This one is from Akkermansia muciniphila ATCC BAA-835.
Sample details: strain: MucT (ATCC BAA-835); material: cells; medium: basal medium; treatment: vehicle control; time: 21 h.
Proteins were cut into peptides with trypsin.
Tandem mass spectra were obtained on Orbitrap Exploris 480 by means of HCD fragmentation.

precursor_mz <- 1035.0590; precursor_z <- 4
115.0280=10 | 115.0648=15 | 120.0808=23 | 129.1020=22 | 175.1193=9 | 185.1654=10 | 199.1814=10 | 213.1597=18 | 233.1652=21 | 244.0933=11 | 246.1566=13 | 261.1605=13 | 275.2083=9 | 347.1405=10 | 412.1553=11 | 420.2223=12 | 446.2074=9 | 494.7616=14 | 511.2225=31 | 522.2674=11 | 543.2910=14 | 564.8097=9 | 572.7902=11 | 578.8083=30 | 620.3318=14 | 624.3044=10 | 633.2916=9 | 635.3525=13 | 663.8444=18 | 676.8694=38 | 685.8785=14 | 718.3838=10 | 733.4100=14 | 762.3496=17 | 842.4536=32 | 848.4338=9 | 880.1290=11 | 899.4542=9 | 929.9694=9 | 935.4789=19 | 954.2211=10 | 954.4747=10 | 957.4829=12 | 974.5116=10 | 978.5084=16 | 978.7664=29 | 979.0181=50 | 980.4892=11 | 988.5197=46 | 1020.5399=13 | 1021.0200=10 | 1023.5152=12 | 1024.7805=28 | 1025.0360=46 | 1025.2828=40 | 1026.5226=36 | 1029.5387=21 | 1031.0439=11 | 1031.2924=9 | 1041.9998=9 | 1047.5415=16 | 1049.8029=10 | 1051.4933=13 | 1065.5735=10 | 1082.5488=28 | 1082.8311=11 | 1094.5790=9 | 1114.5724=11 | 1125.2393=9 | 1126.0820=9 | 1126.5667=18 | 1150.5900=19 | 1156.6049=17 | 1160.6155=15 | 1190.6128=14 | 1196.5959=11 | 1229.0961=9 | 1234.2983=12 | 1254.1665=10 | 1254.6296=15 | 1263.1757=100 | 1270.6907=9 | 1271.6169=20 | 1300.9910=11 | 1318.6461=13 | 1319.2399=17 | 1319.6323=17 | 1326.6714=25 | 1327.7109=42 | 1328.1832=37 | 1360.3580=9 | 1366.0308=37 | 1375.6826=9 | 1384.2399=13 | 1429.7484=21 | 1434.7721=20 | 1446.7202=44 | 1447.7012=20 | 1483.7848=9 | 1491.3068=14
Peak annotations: y2 (275.21), y21++ (1263.18), y21+++ (842.45), y22++ (1327.71), y23++ (1384.24), y24++ (1434.77), y25++ (1491.31), y30+++ (1150.59), y34++++ (978.51), b9 (988.52), b9++ (494.76), b10++ (543.29), b11 (1156.60), b11++ (578.81), b12++ (635.35), b13++ (685.88), y1-H2O (129.10), y21-H2O++ (1254.17), b13-H2O++ (676.87), b14-H2O++ (733.41), b19-NH3++ (1025.04), b20-NH3++ (1082.55), a2 (199.18), imm(F) (120.08), y34++++ isotope (978.77), y34++++ 2nd isotope (979.02)
Candidates:
- LLPHLNEGNPALTLEPQLDDDERKLLHSFQLLSDKK (90%)
Mods: none
Formula: C184H298N50O58
Precursor mass error: +3.9 ppm
Matched intensity: 38%
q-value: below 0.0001
Source protein: Ribosome-binding ATPase YchF (ychF, B2UNH1)
Protein positions: 168-203
Organism: Akkermansia muciniphila